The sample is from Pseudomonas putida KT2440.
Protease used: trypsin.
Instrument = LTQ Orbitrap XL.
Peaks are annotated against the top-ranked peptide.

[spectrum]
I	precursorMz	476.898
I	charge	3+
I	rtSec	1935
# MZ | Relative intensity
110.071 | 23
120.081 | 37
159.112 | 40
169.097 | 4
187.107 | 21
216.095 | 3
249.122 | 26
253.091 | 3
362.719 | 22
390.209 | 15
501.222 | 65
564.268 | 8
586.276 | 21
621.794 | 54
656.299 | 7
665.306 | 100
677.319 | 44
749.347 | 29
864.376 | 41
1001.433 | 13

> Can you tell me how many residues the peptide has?
The peptide has 15 residues.

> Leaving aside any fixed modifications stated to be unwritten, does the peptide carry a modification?
No modifications to list.

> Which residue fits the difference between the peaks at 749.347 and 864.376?
The match is aspartate (D): gap 115.029, residue mass 115.027.

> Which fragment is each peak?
{"y4": 390.209, "y6 +SS": 564.268, "y8 +GQ": 749.347, "y9 +D": 864.376, "y10 +H": 1001.433, "y10 2+": 501.222, "y12 2+ +GL": 586.276, "y13 2+ +A": 621.794, "y14 2+ +S": 665.306, "b2 +VS": 187.107, "y14-H2O 2+": 656.299, "b2-H2O": 169.097, "a2": 159.112, "int QS": 216.095, "int HD": 253.091, "H immonium": 110.071}

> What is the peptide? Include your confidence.
#1 VSAGLHDGQSSGGTR - 99%

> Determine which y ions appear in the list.
y4, y6, y8, y9, y10, y12, y13 and y14.